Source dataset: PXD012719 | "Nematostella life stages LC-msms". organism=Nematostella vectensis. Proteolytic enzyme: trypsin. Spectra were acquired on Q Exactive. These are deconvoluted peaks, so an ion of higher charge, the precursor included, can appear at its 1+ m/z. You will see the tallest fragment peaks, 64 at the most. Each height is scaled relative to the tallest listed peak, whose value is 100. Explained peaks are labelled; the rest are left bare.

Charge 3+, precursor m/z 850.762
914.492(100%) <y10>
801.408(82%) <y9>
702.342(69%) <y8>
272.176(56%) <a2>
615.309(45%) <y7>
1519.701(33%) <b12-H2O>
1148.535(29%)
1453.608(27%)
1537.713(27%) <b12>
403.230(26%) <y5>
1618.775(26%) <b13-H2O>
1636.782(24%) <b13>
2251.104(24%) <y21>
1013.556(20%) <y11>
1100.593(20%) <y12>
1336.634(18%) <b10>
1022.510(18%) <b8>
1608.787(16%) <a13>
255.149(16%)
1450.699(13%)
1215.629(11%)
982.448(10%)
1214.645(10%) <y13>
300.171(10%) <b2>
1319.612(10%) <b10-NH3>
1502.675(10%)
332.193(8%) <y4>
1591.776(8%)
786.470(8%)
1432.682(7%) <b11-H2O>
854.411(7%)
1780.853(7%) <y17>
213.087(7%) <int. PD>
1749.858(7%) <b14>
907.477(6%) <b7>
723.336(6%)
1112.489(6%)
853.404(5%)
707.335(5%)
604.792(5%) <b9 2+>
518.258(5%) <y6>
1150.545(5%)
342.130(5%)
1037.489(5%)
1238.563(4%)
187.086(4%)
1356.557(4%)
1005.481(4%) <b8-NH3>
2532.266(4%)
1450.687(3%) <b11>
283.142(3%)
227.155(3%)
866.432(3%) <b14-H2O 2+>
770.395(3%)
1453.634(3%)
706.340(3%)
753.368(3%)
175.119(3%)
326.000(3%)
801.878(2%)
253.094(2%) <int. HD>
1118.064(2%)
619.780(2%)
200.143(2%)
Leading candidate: WIKENVHDWQNSVIVSPDAGGAK (99%)
Elemental formula: C114H172N32O35 | Theoretical neutral mass: 2549.2663 Da | Bonds covered: 15 of 22